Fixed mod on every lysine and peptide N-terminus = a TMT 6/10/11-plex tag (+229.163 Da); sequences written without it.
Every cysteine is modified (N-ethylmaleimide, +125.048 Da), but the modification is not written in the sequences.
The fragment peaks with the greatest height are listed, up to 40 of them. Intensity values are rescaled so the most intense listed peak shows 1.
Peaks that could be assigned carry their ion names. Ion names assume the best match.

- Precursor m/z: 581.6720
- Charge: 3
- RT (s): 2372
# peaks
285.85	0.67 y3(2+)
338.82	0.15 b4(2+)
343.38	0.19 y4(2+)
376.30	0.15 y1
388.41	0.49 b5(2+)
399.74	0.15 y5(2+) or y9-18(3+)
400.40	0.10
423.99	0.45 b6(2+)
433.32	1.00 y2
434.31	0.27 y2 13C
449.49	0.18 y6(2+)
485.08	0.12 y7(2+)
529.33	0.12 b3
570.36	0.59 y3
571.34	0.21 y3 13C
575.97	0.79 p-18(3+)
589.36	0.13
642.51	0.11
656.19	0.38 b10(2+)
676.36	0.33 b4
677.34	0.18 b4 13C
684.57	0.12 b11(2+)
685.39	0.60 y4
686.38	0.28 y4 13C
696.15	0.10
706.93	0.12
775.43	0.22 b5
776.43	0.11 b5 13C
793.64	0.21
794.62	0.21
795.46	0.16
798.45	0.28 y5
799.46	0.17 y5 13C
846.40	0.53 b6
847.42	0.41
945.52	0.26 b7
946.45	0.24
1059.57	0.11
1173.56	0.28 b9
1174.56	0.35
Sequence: NANFVAVLDHGK [99%]
Modifications: only the fixed ones; Molecular formula: C73[13C]8H129N19[15N]2O21; Precursor error: +3.5 ppm; Bond coverage: 9 of 11; Protein match: ATP-binding cassette sub-family B member 10, mitochondrial (Abcb10, Q9JI39); Protein positions: 662-673; Taxon: Mus musculus; Residues the ladder does not order: N1-N3

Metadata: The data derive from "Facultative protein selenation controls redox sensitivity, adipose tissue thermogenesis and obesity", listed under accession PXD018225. Source species: Mus musculus. Protein digestion was performed with trypsin. Peptides were fragmented with CID and the spectra were recorded on LTQ Orbitrap Velos. Fragment m/z values are accurate only to about 0.5.